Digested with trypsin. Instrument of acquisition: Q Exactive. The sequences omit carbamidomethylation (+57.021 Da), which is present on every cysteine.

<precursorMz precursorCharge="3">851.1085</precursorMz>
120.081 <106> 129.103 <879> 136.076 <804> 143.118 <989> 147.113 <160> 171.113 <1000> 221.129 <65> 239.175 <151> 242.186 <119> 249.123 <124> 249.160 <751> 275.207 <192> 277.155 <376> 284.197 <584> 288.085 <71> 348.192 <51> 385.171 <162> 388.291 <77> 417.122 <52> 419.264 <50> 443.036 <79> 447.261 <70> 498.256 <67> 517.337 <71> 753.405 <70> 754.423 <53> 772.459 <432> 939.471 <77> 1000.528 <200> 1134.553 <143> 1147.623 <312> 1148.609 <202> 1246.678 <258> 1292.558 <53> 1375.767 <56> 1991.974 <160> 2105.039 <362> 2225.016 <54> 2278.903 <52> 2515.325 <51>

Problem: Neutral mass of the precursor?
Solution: The calculation (m/z − 1.00728) × 3 returns 2550.304 Da.

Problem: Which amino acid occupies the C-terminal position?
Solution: K, that is, lysine.

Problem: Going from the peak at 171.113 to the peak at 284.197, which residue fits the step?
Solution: The step is 113.084; leucine or isoleucine (L/I) has residue mass 113.084 and matches it.

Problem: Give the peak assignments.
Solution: y1 147.11 | y2 275.21 | y3 388.29 | y4 517.34 | y7 772.46 | y9 1000.53 | y10 1147.62 | y11 1246.68 | y18 1991.97 | y19 2105.04 | y20(2+) 1134.55 | b2 171.11 | b3 284.20 | b4 447.26 | y1-H2O 129.10 | a2 143.12 | a4 419.26 | int. LK 242.19 | int. IY-CO 249.16 | int. IY 277.16 | int. DGD 288.09 | int. PSAE 385.17 | int. PSAEL 498.26 | immonium F 120.08 | immonium Y 136.08

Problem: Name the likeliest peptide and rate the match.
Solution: AVIYLDGDENSKVFNNPSAELKK (prob. 0.99)

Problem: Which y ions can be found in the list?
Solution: y1, y2, y3, y4, y7, y9, y10, y11, y18, y19 and y20.